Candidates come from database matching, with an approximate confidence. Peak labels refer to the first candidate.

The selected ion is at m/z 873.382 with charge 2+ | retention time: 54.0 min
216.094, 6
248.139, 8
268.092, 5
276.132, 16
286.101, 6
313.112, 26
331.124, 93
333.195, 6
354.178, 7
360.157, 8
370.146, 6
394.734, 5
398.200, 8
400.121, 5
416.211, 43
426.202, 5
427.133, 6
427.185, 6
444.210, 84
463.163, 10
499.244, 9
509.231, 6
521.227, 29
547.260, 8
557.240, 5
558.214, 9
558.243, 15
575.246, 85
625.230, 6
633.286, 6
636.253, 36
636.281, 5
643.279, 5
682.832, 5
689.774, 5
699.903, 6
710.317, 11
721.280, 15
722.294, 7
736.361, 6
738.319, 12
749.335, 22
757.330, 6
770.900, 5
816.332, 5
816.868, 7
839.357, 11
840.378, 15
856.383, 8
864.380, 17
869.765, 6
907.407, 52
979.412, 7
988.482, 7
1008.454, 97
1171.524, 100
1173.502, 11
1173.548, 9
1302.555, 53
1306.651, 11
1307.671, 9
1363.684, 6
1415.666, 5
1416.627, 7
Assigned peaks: y3 +C[Carbamidomethyl]WR (521.227), y4 +D (636.253), y5 +L (749.335), y7 +GT (907.407), y8 +T (1008.454), y9 +Y (1171.524), y10 +M (1302.555), b2 +[Carbamidomethyl]-GT (216.094), b3 +D (331.124), b4 +I (444.210), b5 +M (575.246), b7 +YT (839.357), y12-NH3^2+ (757.330), b3-H2O (313.112), b5-H2O (557.240), b9-H2O (979.412), a4 (416.211), precursor-H2O^2+ (864.380), int DIM (360.157)
Candidate peptides:
- [Carbamidomethyl]-GTDIMYTGTLDC[Carbamidomethyl]WR: 70%

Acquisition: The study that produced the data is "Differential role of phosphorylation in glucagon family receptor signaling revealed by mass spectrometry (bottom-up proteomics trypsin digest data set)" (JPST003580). The sample is from Homo sapiens. Sample details: strain: FreeStyle 293-F; material: cells; treatment: GIP (1-42); dose: 1 µM; time: 10 min. Digest: trypsin.